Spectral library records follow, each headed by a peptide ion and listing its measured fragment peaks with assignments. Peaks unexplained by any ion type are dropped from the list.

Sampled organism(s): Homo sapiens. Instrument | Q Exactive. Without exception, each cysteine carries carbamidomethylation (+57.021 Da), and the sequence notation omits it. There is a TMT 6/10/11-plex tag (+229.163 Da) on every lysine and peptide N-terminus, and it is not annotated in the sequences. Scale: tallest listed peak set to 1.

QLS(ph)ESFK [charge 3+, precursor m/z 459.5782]
101.071 (0.017) "immonium Q"
102.055 (0.038) "immonium E"
120.081 (1.000) "immonium F"
230.170 (0.400) "whole tag"
330.234 (0.067) "a1"
358.229 (0.395) "b1"
376.276 (0.897) "y1"
443.318 (0.041) "a2"
471.312 (0.113) "b2"
523.344 (0.233) "y2"
540.334 (0.085) "b3-H3PO4"
610.376 (0.110) "y3"
669.376 (0.112) "b4-H3PO4"
756.408 (0.066) "b5-H3PO4"
Reliability: highly likely, 95%

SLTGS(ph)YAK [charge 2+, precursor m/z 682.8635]
136.076 (0.056) "immonium Y"
230.170 (1.000) "whole tag"
289.207 (0.072) "a1"
317.203 (0.228) "b1"
376.276 (0.416) "y1"
402.292 (0.055) "a2"
430.287 (0.124) "b2"
447.313 (0.078) "y2"
531.335 (0.067) "b3"
588.360 (0.042) "b4"
610.375 (0.060) "y3"
633.878 (0.288) "precursor-H3PO4^2"
657.378 (0.065) "b5-H3PO4"
679.399 (0.027) "y4-H3PO4"
736.419 (0.071) "y5-H3PO4"
837.468 (0.048) "y6-H3PO4"
891.474 (0.029) "b7-H3PO4"
Reliability: almost certain, 99%

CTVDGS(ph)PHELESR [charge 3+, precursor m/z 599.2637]
102.055 (0.271) "immonium E"
110.072 (0.679) "immonium H"
112.087 (0.134) "immonium R-NH3"
158.093 (0.121) "y1-NH3"
175.119 (0.475) "y1"
230.170 (1.000) "whole tag"
262.151 (0.410) "y2"
390.200 (0.063) "b1"
391.193 (0.058) "y3"
491.249 (0.094) "b2"
504.277 (0.140) "y4"
590.317 (0.077) "b3"
633.319 (0.185) "y5"
705.345 (0.163) "b4"
762.371 (0.077) "b5"
770.378 (0.096) "y6"
Reliability: highly likely, 90%